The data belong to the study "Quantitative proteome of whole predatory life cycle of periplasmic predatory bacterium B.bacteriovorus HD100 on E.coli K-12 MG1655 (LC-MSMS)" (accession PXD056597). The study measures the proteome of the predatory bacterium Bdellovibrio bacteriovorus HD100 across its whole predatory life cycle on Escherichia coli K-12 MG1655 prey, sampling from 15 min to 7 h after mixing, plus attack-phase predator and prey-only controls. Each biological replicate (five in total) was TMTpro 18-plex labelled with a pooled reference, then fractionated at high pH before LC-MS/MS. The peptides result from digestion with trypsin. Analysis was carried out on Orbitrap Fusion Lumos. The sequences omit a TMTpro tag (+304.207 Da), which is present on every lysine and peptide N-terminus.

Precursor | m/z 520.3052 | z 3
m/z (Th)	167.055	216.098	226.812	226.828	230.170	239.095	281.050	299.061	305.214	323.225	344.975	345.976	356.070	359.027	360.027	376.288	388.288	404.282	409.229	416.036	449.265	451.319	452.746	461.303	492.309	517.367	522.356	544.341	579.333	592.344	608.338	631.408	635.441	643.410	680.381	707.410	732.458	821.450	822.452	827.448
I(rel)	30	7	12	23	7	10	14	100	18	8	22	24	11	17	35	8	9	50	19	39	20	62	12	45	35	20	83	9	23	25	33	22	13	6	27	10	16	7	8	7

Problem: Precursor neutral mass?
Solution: It is 1557.894 Da, since (m/z − 1.00728) × 3 gives that value.

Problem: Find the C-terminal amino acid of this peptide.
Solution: Arginine, symbol R.

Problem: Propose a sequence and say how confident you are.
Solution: VINTFTGLPHR
Chance of being right: 99%

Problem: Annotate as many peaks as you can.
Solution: 305.214: cleaved tag; 376.288: a1; 404.282: b1; 409.229: y3; 517.367: b2; 579.333: y5; 631.408: b3; 680.381: y6; 732.458: b4; 827.448: y7
Probably co-isolated: VGM(+15.99)VNTLAK, charge 3, m/z 519.65; its peaks: 451.319: y1; 461.303: b2; 522.356: y2; 608.338: b3; 635.441: y3; 707.410: b4; 821.450: b5